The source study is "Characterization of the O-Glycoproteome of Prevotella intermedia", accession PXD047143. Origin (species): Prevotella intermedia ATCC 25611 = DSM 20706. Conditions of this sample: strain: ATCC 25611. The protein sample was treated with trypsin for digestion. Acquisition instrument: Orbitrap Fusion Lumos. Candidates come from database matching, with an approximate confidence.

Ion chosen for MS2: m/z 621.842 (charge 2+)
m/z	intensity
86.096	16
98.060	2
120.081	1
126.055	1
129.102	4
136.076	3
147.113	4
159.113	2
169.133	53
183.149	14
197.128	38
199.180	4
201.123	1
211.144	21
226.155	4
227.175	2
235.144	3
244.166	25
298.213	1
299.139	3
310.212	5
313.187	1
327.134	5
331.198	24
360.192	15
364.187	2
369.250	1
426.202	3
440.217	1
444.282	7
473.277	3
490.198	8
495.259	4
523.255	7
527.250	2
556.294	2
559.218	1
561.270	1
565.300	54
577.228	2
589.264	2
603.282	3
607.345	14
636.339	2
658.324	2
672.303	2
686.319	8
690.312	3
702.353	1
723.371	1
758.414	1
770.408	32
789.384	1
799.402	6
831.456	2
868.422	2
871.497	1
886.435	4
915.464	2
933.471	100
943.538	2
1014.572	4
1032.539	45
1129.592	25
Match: IPVYYYISPK (near certain, 99%)
Modifications: none
Molecular formula: C63H91N11O15
Share of listed intensity explained: 91%
Bonds covered: 9 of 9
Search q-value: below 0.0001
Observed mass: 1241.669 Da
Assignments:
| m/z | ion |
|---|---|
| 933.471 | y7+ |
| 565.300 | y9++ |
| 169.133 | int PV-CO |
| 1032.539 | y8+ |
| 197.128 | int PV |
| 770.408 | y6+ |
| 244.166 | y2+ |
| 1129.592 | y9+ |
| 331.198 | y3+ |
| 211.144 | b2+ |
| 86.096 | Imm-L/I |
| 360.192 | int PVY |
| 607.345 | y5+ |
| 183.149 | a2+ |
| 490.198 | int YYY |
| 686.319 | int PVYYY |
| 523.255 | int PVYY |
| 444.282 | y4+ |
| 799.402 | b6+ |
| 327.134 | int YY |
| 310.212 | b3+ |
| 226.155 | y2-H2O+ |
| 147.113 | y1+ |
| 129.102 | y1-H2O+ |
| 136.076 | Imm-Y |
| 603.282 | int YYYI |
| 299.139 | int YY-CO |
| 473.277 | b4+ |
| 426.202 | int VYY |
| 364.187 | int YIS |
| 915.464 | y7-H2O+ |
| 527.250 | int YYIS |
| 589.264 | int VYYY |
| 636.339 | b5+ |
| 556.294 | y9-H2O++ |
| 201.123 | int IS |
| 440.217 | int YYI |
| 313.187 | y3-H2O+ |
Likely also present: LLAALQENIVR (2+), giving b2+ 227.175, b3+ 298.213, b4+ 369.250, y6+ 758.414, y7+ 871.497